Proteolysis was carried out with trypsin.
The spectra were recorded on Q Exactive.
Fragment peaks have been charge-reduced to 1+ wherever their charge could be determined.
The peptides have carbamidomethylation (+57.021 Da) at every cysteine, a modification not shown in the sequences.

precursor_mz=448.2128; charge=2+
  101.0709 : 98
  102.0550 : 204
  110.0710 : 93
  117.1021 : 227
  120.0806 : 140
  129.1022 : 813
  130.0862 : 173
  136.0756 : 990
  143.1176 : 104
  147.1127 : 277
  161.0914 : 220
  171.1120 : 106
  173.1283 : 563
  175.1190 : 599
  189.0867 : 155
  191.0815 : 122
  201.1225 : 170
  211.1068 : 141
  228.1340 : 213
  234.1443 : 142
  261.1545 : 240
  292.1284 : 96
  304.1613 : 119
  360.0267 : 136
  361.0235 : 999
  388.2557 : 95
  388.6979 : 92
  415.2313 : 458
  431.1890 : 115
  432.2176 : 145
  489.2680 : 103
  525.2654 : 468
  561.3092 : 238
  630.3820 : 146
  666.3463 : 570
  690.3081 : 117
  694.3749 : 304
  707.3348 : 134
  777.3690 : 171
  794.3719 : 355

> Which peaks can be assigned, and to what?
- 129.1022: y1-18
- 130.0862: y1-17
- 147.1127: y1
- 161.0914: a2
- 189.0867: b2
- 261.1545: y2
- 489.2680: y4
- 690.3081: y5-17
- 707.3348: y5
- 794.3719: y6

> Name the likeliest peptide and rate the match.
TSW[Dioxidation]LDNK
Conf.: 90%

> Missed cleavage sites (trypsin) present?
Zero.